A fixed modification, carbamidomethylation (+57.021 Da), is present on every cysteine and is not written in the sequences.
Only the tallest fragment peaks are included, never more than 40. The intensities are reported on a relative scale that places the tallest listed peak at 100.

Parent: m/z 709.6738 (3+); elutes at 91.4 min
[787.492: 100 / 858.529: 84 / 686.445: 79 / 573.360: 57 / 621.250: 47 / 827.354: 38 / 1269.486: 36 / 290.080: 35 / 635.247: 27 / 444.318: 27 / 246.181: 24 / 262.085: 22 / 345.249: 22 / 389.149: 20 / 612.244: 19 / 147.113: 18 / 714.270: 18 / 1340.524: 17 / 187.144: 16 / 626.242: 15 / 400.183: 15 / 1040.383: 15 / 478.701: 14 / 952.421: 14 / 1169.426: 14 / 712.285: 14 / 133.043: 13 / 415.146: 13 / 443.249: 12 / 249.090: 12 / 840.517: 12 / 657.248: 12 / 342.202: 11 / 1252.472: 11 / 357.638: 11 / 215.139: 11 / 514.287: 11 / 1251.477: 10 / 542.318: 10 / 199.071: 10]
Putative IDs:
#1 CEVMHGIED[Dehydrated]SEATLEVVVK	40%
#2 CEVMHGIEDS[Dehydrated]EATLEVVVK	25%
#3 CEVMHGIEDSE[Dehydrated]ATLEVVVK	20%
#4 other	15%
Same sequence; the site is what is uncertain.
Precursor neutral mass: 2126.000 Da
Ion assignments, taking the likeliest candidate: {"787.492": "y7", "858.529": "y8", "686.445": "y6", "573.360": "y5", "827.354": "b7", "1269.486": "b11", "290.080": "b2", "635.247": "b11(2+)", "444.318": "y4", "246.181": "y2", "262.085": "a2", "345.249": "y3", "389.149": "b3", "147.113": "y1", "714.270": "b6", "1340.524": "b12", "187.144": "internal TL-CO", "626.242": "b11-H2O(2+)", "478.701": "b8(2+)", "712.285": "b13-H2O(2+)", "133.043": "a1", "443.249": "internal TLEV", "840.517": "y8-H2O", "657.248": "b5", "342.202": "internal LEV", "1252.472": "b11-H2O iso1", "357.638": "b6(2+)", "215.139": "internal TL", "1251.477": "b11-H2O"}

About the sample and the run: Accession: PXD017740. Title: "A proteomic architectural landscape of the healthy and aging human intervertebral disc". Species sampled: Homo sapiens. The sample: material: intervertebral disc; extract: 4M guanidine hydrochloride extract, tryptic peptides; fraction: high pH reversed-phase fraction 2. Proteins were cut into peptides with trypsin. Mass spectrometer: Orbitrap Fusion Lumos. Fragmentation method: HCD.